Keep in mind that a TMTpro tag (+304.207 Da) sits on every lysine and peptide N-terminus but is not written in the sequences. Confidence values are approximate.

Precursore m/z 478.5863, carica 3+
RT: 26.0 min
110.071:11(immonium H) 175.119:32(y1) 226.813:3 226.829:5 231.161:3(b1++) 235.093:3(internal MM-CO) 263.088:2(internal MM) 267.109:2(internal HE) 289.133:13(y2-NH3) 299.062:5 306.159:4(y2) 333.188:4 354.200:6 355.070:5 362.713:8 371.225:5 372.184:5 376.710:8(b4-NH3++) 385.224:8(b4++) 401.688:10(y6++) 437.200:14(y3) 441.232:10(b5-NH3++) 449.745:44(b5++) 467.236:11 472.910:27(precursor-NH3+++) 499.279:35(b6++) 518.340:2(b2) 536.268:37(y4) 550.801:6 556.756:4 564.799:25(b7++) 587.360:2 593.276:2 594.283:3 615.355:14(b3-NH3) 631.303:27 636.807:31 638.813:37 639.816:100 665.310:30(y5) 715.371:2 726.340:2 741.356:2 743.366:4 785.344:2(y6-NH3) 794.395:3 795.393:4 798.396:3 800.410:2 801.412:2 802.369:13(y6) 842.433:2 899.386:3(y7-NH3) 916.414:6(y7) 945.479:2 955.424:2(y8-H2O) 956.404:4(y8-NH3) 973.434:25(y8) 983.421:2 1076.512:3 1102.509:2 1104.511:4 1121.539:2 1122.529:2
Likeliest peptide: RGNHEVMMR [99%]
PTMs: only the fixed ones
Elemental formula: C52[13C]7H101N19[15N]2O16S2
Explained intensity: 55%
Bond coverage: 8 of 8
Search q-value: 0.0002
Neutral mass: 1432.737 Da
Order not fixed by the main ion series: none

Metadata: Proteins were proteolysed with trypsin. Instrument for these spectra: Orbitrap Fusion Lumos.